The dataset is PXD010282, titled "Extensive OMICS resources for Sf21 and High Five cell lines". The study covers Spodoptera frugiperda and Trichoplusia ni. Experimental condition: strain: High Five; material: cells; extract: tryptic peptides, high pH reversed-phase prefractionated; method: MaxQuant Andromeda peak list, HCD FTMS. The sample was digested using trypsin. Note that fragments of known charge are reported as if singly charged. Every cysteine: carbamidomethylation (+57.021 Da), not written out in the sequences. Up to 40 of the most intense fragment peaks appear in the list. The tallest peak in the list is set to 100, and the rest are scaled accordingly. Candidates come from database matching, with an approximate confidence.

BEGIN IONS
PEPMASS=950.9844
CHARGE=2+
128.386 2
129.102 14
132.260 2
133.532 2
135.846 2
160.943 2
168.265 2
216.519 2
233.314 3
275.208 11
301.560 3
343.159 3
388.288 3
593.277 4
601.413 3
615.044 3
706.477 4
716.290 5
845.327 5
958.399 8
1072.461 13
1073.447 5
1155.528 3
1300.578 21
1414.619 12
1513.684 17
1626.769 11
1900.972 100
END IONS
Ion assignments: 129.102: y1-H2O | 275.208: y2 | 388.288: y3 | 593.277: b10++ | 601.413: y5 | 716.290: b6 | 845.327: b7 | 1072.461: b9 | 1300.578: b11 | 1414.619: b12 | 1513.684: b13 | 1626.769: b14 | 1900.972: prec
Candidates:
1. [Acetyl]-ADRDTDELNIDNVIKK, probability 99%
Mods: acetylation on the N-terminus | Molecular formula: C79H133N23O31 | Matched intensity: 82% | Cleavages seen: 8 of 15 | Measured neutral mass: 1899.954 Da | Order not shown by the fragments: A1-D6, L8-N9